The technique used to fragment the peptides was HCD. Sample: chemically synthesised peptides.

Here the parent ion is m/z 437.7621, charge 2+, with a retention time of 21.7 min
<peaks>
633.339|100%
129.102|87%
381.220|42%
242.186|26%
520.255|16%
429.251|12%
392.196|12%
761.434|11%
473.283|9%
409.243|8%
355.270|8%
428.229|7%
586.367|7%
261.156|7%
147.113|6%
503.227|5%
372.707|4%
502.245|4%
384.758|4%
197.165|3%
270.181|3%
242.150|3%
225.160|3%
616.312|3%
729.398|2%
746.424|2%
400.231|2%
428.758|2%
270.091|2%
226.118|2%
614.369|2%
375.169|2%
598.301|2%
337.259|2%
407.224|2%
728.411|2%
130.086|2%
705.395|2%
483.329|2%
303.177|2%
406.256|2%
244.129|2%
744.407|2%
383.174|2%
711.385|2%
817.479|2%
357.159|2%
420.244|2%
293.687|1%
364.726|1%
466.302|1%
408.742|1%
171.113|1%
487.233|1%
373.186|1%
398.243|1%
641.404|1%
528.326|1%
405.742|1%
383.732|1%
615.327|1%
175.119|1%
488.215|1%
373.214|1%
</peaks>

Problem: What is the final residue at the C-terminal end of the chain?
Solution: K, that is, lysine.

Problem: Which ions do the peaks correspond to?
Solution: 147.11 is y1 +K; 261.16 is y2 +N; 392.20 is y3 +M; 520.26 is y4 +Q; 633.34 is y5 +I; 761.43 is y6 +K; 381.22 is y6^2; 242.19 is b2 +LK; 355.27 is b3 +I; 483.33 is b4 +Q; 614.37 is b5 +M; 728.41 is b6 +N; 129.10 is y1-18; 130.09 is y1-17; 244.13 is y2-17; 375.17 is y3-17; 502.25 is y4-18; 503.23 is y4-17; 616.31 is y5-17; 744.41 is y6-17; 372.71 is y6-17^2; 225.16 is b2-17; 337.26 is b3-18; 466.30 is b4-17; 711.39 is b6-17; 428.76 is parent-18^2; 429.25 is parent-17^2; 242.15 is internal IQ; 487.23 is internal IQMN

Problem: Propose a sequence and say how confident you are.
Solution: LKIQMNK
Confidence in the match: 99%
Not ruled out: -

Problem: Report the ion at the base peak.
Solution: The peak at m/z 633.339 is assigned to y5, which represents the last 5 residues (IQMNK), charge 1+.

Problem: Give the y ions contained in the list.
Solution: y1, y2, y3, y4, y5 and y6.